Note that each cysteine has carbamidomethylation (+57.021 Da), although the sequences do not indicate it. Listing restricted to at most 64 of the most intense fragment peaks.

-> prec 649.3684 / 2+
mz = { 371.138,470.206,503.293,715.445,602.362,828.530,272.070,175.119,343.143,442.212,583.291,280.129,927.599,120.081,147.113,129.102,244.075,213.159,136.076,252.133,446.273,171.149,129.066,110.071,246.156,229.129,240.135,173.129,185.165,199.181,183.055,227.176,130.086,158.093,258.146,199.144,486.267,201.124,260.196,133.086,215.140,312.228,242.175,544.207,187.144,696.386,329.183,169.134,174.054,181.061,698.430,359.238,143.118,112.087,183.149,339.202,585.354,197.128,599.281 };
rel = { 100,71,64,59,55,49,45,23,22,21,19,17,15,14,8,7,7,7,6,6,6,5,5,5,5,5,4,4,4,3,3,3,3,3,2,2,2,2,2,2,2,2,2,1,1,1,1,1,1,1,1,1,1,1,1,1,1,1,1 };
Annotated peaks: 175.119: y1; 246.156: y2; 359.238: y3; 446.273: y4; 503.293: y5; 602.362: y6; 715.445: y7; 828.530: y8; 927.599: y9; 272.070: b2; 371.138: b3; 470.206: b4; 583.291: b5; 158.093: y1-NH3; 229.129: y2-NH3; 486.267: y5-NH3; 244.075: a2; 343.143: a3; 442.212: a4; 171.149: internal VV-CO; 173.129: internal SL-CO; 185.165: internal VL-CO; 199.144: internal VV; 199.181: internal LL-CO; 201.124: internal SL; 213.159: internal VL; 227.176: internal LL; 240.135: internal GSL-H2O; 258.146: internal GSL; 312.228: internal VVL; 329.183: internal GSLA; 112.087: imm. R-NH3
Call: [Gln->pyro-Glu]-QCVVLLVGSLAR (almost certain, 99%)
Chemical formula: C57H100N16O16S
Monoisotopic mass: 1296.7224 Da
Precursor mass error: -0.1 ppm
Share of listed intensity explained: 86%
Bond coverage: 10 of 11
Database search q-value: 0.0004

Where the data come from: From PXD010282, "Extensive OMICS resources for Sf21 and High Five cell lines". Organisms in this study: Spodoptera frugiperda and Trichoplusia ni. Experimental condition: strain: Sf21; material: cells; extract: tryptic peptides, high pH reversed-phase prefractionated; method: MaxQuant Andromeda peak list, HCD FTMS. The proteins had been digested by trypsin. Processing: isotope clusters collapsed and converted to charge 1; other peaks left as measured.